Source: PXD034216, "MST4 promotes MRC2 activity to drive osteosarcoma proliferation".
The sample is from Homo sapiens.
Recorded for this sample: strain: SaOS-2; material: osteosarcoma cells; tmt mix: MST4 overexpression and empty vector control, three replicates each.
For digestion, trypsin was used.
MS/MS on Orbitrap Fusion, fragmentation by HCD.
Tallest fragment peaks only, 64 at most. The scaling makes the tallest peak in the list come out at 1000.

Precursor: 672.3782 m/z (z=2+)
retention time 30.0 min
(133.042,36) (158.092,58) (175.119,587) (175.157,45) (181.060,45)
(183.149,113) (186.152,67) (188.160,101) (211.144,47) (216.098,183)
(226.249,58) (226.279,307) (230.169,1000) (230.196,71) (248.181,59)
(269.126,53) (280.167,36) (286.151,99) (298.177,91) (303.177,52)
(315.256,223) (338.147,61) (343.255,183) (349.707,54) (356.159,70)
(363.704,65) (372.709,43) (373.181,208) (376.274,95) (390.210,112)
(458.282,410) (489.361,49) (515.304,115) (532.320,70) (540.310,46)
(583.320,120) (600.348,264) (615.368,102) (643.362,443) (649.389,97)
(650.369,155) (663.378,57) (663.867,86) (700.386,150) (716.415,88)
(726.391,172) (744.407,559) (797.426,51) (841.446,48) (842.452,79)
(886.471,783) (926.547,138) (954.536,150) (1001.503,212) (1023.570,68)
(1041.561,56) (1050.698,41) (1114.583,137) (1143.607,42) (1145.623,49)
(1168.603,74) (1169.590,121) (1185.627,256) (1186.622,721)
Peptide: [TMT6plex]-LDGQTPISQR
Conf.: 99%
Modified residues: a TMT 6/10/11-plex tag on the N-terminus | Formula: C54[13C]4H99N16[15N]O19 | Mass error: +0.8 ppm | Matched intensity: 67% | Cleavages seen: 8 of 9 | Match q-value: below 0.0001 | Protein: DNA repair and recombination protein RAD54B (RAD54B, Q9Y620) | Residues: 690-699 | Species: Homo sapiens
Labelled peaks:
mz,ion
230.169,tag ion
886.471,y8+
175.119,y1+
744.407,b5+
643.362,b4+
458.282,b2+
600.348,y5+
315.256,a1+
1001.503,y9+
373.181,y3-NH3+
343.255,b1+
216.098,internal-SQ
726.391,b5-H2O+
954.536,b7+
926.547,a7+
583.320,y5-NH3+
515.304,b3+
183.149,internal-PI-CO
390.210,y3+
615.368,a4+
286.151,y2-NH3+
298.177,internal-PIS
716.415,a5+
663.867,precursor-NH3++
1023.570,b8-H2O+
158.092,y1-NH3+
663.378,precursor-H2O++
1041.561,b8+
303.177,y2+
211.144,internal-PI
280.167,internal-PIS-H2O